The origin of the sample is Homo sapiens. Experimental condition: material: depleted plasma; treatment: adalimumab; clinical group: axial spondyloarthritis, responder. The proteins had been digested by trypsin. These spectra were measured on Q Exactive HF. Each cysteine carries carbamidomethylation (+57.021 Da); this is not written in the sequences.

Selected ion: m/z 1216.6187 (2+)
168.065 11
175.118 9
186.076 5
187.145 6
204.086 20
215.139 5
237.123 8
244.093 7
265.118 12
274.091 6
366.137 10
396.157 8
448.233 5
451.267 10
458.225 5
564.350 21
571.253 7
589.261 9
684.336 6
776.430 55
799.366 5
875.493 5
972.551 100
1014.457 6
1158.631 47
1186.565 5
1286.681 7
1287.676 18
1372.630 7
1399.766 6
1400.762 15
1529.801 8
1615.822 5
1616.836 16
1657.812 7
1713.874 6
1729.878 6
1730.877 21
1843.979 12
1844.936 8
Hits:
  TIDQMLNSELQ[Deamidated]WPVPDIYLR (confidence 0.99)
Elemental formula: C110H170N26O34S | Theoretical neutral mass: 2431.2093 Da | Backbone bonds with an ion: 15 of 19 | Protein: Apolipoprotein B-100 (APOB, P04114) | Location: 2675-2694 | Species: Homo sapiens
Marked peaks: 175.118 [y(1)]; 187.145 [a(2)]; 215.139 [b(2)]; 244.093 [DQ internal]; 451.267 [y(3)]; 458.225 [b(4)]; 564.350 [y(4)]; 571.253 [b(5)-H2O]; 589.261 [b(5)]; 684.336 [b(6)-H2O]; 776.430 [y(6)]; 799.366 [b(7)-NH3]; 875.493 [y(7)]; 972.551 [y(8)]; 1014.457 [b(9)-H2O]; 1158.631 [y(9)]; 1287.676 [y(10)]; 1400.762 [y(11)]; 1529.801 [y(12)]; 1616.836 [y(13)]; 1730.877 [y(14)]